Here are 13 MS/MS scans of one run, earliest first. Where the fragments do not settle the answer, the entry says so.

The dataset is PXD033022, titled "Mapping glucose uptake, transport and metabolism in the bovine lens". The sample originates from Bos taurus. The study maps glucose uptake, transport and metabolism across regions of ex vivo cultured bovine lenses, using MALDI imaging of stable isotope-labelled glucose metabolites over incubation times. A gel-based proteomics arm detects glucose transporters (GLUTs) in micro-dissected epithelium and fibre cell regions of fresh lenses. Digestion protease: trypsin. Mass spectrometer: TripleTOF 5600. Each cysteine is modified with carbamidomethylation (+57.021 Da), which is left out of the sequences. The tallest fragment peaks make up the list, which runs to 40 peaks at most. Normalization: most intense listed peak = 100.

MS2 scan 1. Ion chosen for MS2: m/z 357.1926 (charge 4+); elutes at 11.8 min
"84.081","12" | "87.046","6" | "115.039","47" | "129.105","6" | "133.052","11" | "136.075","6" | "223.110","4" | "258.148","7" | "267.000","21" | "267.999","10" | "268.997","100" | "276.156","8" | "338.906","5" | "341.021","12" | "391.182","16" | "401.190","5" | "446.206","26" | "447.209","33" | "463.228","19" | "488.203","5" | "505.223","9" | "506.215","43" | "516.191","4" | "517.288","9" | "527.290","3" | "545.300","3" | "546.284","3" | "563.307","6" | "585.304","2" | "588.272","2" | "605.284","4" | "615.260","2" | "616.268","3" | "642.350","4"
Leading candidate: no peptide assigned

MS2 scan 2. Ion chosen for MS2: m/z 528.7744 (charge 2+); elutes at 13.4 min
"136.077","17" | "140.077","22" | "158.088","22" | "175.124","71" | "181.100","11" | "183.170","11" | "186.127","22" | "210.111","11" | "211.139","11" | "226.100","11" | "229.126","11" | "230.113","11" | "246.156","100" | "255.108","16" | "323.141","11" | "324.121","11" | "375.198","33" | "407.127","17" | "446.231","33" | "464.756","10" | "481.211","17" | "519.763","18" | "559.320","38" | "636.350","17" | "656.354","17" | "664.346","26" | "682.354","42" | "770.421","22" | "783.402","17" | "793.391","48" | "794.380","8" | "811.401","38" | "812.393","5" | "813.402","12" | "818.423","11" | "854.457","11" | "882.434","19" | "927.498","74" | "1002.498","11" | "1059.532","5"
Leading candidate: none found

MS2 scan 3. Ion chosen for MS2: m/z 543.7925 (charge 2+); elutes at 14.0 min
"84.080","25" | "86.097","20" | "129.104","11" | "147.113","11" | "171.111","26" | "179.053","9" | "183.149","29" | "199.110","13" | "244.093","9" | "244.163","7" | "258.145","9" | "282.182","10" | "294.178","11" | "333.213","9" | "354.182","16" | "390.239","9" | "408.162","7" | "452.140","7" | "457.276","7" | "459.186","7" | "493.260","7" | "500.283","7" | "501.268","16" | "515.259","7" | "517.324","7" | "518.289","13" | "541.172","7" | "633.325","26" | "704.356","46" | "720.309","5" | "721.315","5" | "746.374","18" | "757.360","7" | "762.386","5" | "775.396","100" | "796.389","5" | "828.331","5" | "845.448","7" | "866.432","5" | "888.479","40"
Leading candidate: not identified

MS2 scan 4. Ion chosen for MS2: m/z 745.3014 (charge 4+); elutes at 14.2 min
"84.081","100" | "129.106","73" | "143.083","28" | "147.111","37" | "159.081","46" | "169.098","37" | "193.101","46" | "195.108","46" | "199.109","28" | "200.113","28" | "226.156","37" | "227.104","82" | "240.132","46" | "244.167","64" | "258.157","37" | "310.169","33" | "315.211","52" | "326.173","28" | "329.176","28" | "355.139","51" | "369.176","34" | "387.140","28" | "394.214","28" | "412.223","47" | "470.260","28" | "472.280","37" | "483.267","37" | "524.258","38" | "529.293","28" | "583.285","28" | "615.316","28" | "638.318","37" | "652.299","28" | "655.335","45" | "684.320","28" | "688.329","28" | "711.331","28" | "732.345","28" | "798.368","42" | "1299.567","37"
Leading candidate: not identified

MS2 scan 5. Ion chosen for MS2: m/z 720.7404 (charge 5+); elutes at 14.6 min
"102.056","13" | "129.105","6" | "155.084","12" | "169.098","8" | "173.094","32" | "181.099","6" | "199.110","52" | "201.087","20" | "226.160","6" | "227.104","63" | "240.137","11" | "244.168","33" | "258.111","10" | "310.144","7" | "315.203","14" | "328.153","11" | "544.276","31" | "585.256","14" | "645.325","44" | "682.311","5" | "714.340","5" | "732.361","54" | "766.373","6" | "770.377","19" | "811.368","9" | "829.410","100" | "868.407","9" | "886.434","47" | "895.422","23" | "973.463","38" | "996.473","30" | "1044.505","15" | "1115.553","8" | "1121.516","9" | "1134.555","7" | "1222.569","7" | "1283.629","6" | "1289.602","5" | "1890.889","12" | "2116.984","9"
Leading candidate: AEPEPTEGAEGKPEPPKDAEQEPAAASGPSTGGDAPK (fairly confident)
Mods: none
Mass error: +3.0 ppm
Organism: Bos taurus
Fragment matches: 102.06 is imm E | 129.11 is y1-18 | 155.08 is internal GP | 169.10 is internal PA | 173.09 is a2 | 181.10 is internal PT-18 | 199.11 is internal PT | 201.09 is b2 | 227.10 is internal EP | 240.14 is internal PAA | 244.17 is y2 | 258.11 is internal EQ | 310.14 is internal EPT-18 | 315.20 is y3 | 328.15 is internal EPT | 544.28 is y6 | 585.26 is internal PTEGAE | 645.33 is y7 | 714.34 is y8-18 | 732.36 is y8 | 829.41 is y9 | 868.41 is y10-18 | 886.43 is y10 | 973.46 is y11 | 1044.51 is y12 | 1115.55 is y13 | 1283.63 is y15

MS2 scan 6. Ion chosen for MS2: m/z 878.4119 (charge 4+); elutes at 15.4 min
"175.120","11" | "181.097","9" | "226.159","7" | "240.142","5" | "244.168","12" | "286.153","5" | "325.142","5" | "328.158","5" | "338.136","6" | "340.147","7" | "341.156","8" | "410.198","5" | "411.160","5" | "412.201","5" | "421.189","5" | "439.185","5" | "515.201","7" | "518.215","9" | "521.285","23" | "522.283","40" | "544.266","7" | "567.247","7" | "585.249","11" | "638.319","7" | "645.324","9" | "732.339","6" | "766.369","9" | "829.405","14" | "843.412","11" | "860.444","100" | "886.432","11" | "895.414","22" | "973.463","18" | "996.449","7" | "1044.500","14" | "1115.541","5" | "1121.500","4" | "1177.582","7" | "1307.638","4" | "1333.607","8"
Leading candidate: unknown

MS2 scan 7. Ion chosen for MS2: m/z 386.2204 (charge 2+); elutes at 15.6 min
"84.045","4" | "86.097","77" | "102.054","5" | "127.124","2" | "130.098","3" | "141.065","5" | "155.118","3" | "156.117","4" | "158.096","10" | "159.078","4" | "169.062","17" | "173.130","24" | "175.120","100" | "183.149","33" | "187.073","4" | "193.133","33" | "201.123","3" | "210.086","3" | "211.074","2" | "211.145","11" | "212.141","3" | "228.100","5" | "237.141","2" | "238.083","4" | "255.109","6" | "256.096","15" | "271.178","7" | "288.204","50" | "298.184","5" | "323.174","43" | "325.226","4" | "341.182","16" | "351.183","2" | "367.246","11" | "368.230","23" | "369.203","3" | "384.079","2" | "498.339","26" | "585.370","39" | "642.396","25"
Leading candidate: EGSLPLR (fairly confident)
Mods: none
Mass error: -3.1 ppm
Fragment matches: 84.05 is imm E-18 | 86.10 is imm L/I | 102.05 is a1 | 158.10 is y1-17 | 159.08 is a2 | 169.06 is b2-18 | 173.13 is internal SL-28 | 175.12 is y1 | 183.15 is internal LP-28 | 187.07 is b2 | 201.12 is internal SL | 211.15 is internal LP | 256.10 is b3-18 | 271.18 is y2-17 | 288.20 is y2 | 367.25 is y3-18 | 368.23 is y3-17 | 498.34 is y4 | 585.37 is y5 | 642.40 is y6

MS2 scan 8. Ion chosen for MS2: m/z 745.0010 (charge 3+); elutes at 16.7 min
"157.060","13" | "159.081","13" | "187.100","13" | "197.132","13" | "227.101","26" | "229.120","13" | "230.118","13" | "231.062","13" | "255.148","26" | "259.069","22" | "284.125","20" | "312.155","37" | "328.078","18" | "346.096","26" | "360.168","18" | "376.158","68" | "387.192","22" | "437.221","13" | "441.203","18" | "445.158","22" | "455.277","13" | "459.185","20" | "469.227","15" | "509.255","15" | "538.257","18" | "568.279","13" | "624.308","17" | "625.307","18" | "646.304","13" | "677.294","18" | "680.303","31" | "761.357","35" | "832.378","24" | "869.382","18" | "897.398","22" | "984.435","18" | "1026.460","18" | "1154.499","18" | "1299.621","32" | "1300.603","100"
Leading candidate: M[Oxidation]EVIDDDVPSFHAHGYQEK (tentative)
Fragment matches: 312.16 is b3-64 | 376.16 is b3 | 387.19 is y3-17 | 445.16 is internal DDDV | 624.31 is y5 | 761.36 is y6 | 1300.60 is y11

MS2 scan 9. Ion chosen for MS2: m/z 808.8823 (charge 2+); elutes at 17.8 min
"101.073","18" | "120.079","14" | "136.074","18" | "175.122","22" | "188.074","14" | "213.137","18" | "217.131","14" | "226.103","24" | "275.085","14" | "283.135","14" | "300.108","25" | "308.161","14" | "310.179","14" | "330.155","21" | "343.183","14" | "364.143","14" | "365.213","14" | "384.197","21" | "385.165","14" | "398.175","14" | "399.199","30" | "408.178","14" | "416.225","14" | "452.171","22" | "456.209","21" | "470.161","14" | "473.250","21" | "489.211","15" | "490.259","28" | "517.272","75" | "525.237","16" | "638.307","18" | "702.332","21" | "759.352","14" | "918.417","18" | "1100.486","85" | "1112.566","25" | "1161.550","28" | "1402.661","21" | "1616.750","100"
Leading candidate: [Gln->pyro-Glu]-QGMTSPFRPDTPGSR (tentative)
Fragment matches: 120.08 is imm F | 175.12 is y1 | 399.20 is y4-17 | 416.23 is y4 | 470.16 is b5-18 | 517.27 is y5 | 1100.49 is b10 | 1112.57 is y10-17 | 1616.75 is parent

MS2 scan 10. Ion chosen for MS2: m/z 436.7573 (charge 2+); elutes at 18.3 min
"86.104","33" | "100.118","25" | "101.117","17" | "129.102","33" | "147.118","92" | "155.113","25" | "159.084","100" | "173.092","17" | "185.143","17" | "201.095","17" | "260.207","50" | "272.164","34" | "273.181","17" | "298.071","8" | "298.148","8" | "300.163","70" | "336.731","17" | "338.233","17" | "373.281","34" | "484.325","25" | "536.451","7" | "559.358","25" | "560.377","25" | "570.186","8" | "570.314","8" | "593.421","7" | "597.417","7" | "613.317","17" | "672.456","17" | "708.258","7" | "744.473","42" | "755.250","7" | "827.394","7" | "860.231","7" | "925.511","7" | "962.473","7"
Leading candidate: unassigned

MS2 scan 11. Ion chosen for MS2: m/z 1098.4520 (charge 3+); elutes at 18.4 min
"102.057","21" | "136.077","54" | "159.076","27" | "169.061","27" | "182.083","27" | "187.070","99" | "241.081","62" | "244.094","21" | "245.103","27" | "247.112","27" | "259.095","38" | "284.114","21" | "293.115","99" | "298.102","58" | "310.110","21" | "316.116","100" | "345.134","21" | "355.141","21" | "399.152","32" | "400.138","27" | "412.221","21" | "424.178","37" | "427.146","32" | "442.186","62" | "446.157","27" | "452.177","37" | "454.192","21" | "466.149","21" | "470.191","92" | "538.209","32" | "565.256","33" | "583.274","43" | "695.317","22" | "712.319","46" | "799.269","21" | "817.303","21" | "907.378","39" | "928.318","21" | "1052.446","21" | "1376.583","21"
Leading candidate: no reliable match

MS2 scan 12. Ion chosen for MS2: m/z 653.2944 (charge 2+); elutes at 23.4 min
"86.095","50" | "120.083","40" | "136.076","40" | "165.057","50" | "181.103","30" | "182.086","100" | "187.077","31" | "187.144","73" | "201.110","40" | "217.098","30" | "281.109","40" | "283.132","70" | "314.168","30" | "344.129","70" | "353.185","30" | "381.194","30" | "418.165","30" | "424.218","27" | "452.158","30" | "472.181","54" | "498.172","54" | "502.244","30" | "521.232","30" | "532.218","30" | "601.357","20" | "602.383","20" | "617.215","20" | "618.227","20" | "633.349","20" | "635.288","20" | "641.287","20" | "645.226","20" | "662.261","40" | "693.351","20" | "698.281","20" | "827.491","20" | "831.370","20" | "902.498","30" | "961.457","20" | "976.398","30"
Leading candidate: unknown

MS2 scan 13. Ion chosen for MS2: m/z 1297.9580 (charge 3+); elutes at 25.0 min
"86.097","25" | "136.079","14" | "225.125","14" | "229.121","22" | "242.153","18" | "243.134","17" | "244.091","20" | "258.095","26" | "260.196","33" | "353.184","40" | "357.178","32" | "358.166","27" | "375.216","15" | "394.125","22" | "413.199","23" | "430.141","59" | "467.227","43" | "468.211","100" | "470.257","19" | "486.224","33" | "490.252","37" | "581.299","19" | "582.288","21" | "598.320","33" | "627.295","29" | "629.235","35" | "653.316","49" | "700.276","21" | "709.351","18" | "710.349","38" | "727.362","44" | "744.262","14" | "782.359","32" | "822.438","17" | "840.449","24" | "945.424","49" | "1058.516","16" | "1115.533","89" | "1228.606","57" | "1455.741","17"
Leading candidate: QIQDLEIPSVEVDPCGDAQAAAEGAVLGLYEYDDLK (fairly confident)
Mods: only the fixed ones
Mass error: +2.9 ppm
Organism: Bos taurus
Fragment matches: 86.10 is imm L/I | 225.13 is b2-17 | 229.12 is internal DL | 242.15 is b2 | 243.13 is internal LE | 260.20 is y2 | 353.18 is b3-17 | 357.18 is internal IQD | 394.13 is internal YDD | 430.14 is internal DPCG | 467.23 is b4-18 | 468.21 is b4-17 | 486.22 is internal QDLE | 490.25 is y4 | 581.30 is b5-17 | 598.32 is b5 | 629.24 is internal PCGDAQ | 653.32 is y5 | 709.35 is b6-18 | 727.36 is b6 | 782.36 is y6 | 822.44 is b7-18 | 840.45 is b7 | 945.42 is y7 | 1058.52 is y8 | 1115.53 is y9 | 1228.61 is y10 | 1455.74 is y13